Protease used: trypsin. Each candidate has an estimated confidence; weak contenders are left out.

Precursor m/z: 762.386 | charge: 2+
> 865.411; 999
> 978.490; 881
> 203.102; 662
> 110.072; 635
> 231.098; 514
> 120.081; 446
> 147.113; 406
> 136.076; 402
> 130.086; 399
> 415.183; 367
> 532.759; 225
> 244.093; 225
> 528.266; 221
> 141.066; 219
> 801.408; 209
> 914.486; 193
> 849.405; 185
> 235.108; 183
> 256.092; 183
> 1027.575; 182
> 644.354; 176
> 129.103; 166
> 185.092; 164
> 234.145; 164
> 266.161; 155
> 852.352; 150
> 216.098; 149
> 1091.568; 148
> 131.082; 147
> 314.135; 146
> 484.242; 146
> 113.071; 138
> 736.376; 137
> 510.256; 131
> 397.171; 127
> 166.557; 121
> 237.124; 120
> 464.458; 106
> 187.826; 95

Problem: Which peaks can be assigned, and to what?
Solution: {"147.113": "y(1)", "234.145": "y(2)", "736.376": "y(6)", "865.411": "y(7)", "978.490": "y(8)", "1091.568": "y(9)", "231.098": "b(2)", "129.103": "y(1)-H2O", "130.086": "y(1)-NH3", "801.408": "y(7)-CH4SO", "1027.575": "y(9)-CH4SO", "314.135": "b(3)-H2O", "415.183": "b(4)-H2O", "528.266": "b(5)-H2O", "203.102": "a(2)"}

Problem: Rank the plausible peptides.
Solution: TETTLIEQNM(+15.99)LSK
Conf.: 0.99
Could also be: n/a

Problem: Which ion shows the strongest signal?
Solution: mz=865.411; ion=y(7); description=the last 7 residues (EQNMLSK), charge 1+

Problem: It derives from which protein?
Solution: UPF0174 protein HP_1588 (HP_1588, O26107, Helicobacter pylori), residues 103 to 115.

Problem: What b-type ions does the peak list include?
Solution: b2.

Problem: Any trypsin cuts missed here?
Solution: Missed cleavages: none.